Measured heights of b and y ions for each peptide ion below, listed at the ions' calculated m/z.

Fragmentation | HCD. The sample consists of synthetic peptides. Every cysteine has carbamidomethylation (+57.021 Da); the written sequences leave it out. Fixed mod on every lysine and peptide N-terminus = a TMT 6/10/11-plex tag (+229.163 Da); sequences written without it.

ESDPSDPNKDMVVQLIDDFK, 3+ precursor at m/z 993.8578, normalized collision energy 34
359.213	16	b1
376.276	14	y1
446.245	5	b2
523.344	35	y2
561.272	100	b3
638.371	28	y3
753.398	16	y4
772.386	35	b10 2+
837.906	17	b11 2+
860.383	78	b6
866.482	14	y5
887.440	30	b12 2+
936.974	16	b13 2+
979.566	11	y6
1001.004	16	b14 2+
1057.546	6	b15 2+
1060.595	56	y14 2+
1206.693	10	y8
1210.151	31	y17 2+
1229.115	3	b18 2+

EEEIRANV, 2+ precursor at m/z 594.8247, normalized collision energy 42
118.086	2	y1
232.129	7	y2
303.166	2	y3
359.213	17	b1
443.745	24	b5 2+
459.267	4	y4
479.264	5	b6 2+
488.255	46	b2
536.285	9	b7 2+
572.352	36	y5
617.298	100	b3
701.394	9	y6
730.382	25	b4
830.437	14	y7

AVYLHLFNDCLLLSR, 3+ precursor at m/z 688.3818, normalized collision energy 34
175.119	7	y1
262.151	5	y2
301.207	2	b1
375.235	5	y3
400.276	6	b2
407.245	100	b5 2+
463.787	22	b6 2+
488.319	5	y4
537.321	4	b7 2+
563.339	19	b3
594.342	3	b8 2+
651.856	5	b9 2+
676.423	49	b4
694.361	3	y11 2+
731.871	2	b10 2+
761.434	7	y6
788.413	2	b11 2+
813.482	4	b5
876.461	4	y7
990.504	9	y8
1137.572	14	y9
1250.656	5	y10

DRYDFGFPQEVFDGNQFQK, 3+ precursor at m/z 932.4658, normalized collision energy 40
251.153	10	b2 2+
332.684	1	b3 2+
345.197	20	b1
376.276	100	y1
390.198	71	b4 2+
463.732	4	b5 2+
492.243	32	b6 2+
501.298	13	b2
504.334	74	y2
565.777	51	b7 2+
614.303	32	b8 2+
651.403	66	y3
678.333	63	b9 2+
742.854	55	b10 2+
779.389	59	b4
792.388	9	b11 2+
893.504	9	y5
923.436	11	b13 2+
926.457	10	b5
950.526	38	y6
983.478	35	b6
1008.968	2	b15 2+
1065.553	20	y7
1130.547	57	b7
1212.621	22	y8
1227.600	2	b8
1311.689	6	y9
1355.658	6	b9
1440.732	4	y10
1484.701	13	b10
1583.769	1	b11

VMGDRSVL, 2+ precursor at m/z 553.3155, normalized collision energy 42
132.102	26	y1
231.170	38	y2
329.239	75	b1
394.718	94	b5 2+
438.234	34	b6 2+
460.279	47	b2
474.303	72	y4
487.768	14	b7 2+
517.301	27	b3
632.328	100	b4
646.352	19	y6
777.392	65	y7

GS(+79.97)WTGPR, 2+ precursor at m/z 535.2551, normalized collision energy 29
175.119	31	y1
272.172	47	y2
287.192	12	b1
329.193	93	y3
430.241	32	y4
454.190	48	b2
616.320	100	y5
741.317	9	b4
798.339	12	b5
895.391	4	b6

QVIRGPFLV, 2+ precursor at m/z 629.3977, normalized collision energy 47
118.086	3	y1
231.170	17	y2
358.229	92	b1
363.745	16	b4 2+
392.256	5	b5 2+
440.782	4	b6 2+
457.297	100	b2
475.292	4	y4
514.316	7	b7 2+
532.313	2	y5
570.381	40	b3
570.858	1	b8 2+
688.414	6	y6
726.482	2	b4
801.498	9	y7
900.567	6	y8

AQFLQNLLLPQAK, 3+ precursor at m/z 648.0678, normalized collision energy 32
288.189	1	y3 2+
336.716	43	y4 2+
376.276	9	y1
393.258	5	y5 2+
429.266	3	b2
447.313	17	y2
575.371	9	y3
576.334	11	b3
672.424	100	y4
689.418	17	b4
785.508	13	y5
817.477	12	b5
898.592	5	y6
931.520	28	b6
1044.604	17	b7
1157.688	16	b8
1270.772	9	b9

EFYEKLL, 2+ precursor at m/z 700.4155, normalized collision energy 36
359.213	84	b1
506.281	55	b2
578.326	100	b5 2+
602.444	65	y3
634.868	61	b6 2+
669.345	48	b3
731.486	46	y4
798.387	90	b4
894.550	57	y5
1041.618	99	y6

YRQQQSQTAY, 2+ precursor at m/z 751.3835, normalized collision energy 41
182.081	52	y1
253.118	19	y2
393.234	21	b1
467.259	37	b5 2+
510.775	51	b6 2+
549.335	22	b2
574.804	100	b7 2+
625.328	32	b8 2+
660.847	10	b9 2+
677.393	25	b3
805.452	32	b4
933.510	19	b5
1020.542	34	b6
1109.533	9	y9
1148.601	17	b7
1249.649	5	b8

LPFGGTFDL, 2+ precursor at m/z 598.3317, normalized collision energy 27
132.102	15	y1
247.129	55	y2
343.254	30	b1
394.197	12	y3
587.375	39	b3
644.397	18	b4
701.418	39	b5
802.466	100	b6
853.409	6	y8
949.534	42	b7
1064.561	35	b8